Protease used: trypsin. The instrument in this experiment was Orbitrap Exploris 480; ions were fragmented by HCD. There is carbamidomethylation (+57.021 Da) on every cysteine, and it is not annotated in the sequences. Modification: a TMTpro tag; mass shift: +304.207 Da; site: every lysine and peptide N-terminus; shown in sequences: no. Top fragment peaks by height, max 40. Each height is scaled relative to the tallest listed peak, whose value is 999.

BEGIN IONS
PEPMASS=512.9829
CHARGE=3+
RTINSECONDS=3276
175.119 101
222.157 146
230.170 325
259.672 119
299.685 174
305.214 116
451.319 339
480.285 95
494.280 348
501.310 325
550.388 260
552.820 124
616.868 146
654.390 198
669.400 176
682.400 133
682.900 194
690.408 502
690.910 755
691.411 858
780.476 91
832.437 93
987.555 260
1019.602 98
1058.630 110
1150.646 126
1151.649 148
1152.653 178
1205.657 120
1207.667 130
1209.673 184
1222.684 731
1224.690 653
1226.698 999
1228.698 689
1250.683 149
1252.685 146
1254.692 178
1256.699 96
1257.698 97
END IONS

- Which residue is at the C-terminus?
  Lysine, K.

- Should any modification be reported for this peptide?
  No modification to report.

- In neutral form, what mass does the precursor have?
  Result 1535.927 Da; calc: (m/z − 1.00728) × 3.

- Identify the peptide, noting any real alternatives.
  GRPAATEVK
Probability correct: 0.99

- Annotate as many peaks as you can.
  494.28 (b7²⁺); 451.32 (y1); 501.31 (b2-NH3); 550.39 (y2); 987.56 (b7); 669.40 (b4-NH3); 299.69 (b3-NH3²⁺); 259.67 (b2²⁺); 305.21 (cleaved tag); 1019.60 (y7); 780.48 (y4)